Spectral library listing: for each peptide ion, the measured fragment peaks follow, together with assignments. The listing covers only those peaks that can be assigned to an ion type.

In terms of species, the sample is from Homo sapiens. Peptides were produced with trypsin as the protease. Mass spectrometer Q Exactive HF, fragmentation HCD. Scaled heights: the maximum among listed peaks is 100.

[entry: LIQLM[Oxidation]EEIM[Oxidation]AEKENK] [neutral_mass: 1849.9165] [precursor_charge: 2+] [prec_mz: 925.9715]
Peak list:
129.103,51 "y1-H2O+"; 147.113,27 "y1+"; 199.181,69 "a2+";
227.175,39 "b2+"; 242.150,30 "int. IQ"; 261.156,38 "y2+";
355.235,100 "b3+"; 390.197,19 "y3+"; 468.316,18 "b4+";
518.298,31 "y4+"; 718.370,33 "y6+"; 803.875,23 "y13-H2O++";
804.379,56 "y13-NH3++"; 812.882,38 "y13++"; 865.408,27 "y7+";
873.432,20 "b7+"; 893.964,82 "precursor-CH4SO++"; 917.457,53 "precursor-NH3++";
978.489,35 "y8+"; 1043.532,20 "y9-CH4SO+"; 1107.533,25 "y9+";
1172.573,23 "y10-CH4SO+"; 1236.581,48 "y10+"; 1319.615,48 "y11-CH4SO+";
1383.618,26 "y11+"; 1384.625,32 "y11+ isotope"; 1496.713,31 "y12+"
//
Reliability: confident

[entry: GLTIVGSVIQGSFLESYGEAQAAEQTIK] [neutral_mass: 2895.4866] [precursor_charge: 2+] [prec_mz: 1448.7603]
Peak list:
254.150,19 "b3-H2O+"; 272.160,24 "b3+"; 367.236,25 "b4-H2O+";
385.249,18 "b4+"; 484.313,13 "b5+"; 489.305,14 "y4+";
610.354,27 "b7-H2O+"; 618.349,23 "y5+"; 689.386,28 "y6+";
709.428,48 "b8-H2O+"; 727.429,13 "b8+"; 760.420,40 "y7+";
822.507,13 "b9-H2O+"; 871.457,14 "y8-NH3+"; 888.484,25 "y8+";
959.518,37 "y9+"; 1145.580,57 "y11+"; 1308.651,32 "y12+";
1395.684,67 "y13+"; 1524.728,53 "y14+"; 1637.798,40 "y15+";
1784.870,35 "y16+"; 1871.898,27 "y17+"; 1911.909,13 "y18-NH3+";
1928.937,100 "y18+"; 2039.973,41 "y19-NH3+"; 2056.986,45 "y19+";
2170.081,65 "y20+"; 2269.162,13 "y21+"; 2413.209,38 "y23+"
//
Reliability: confident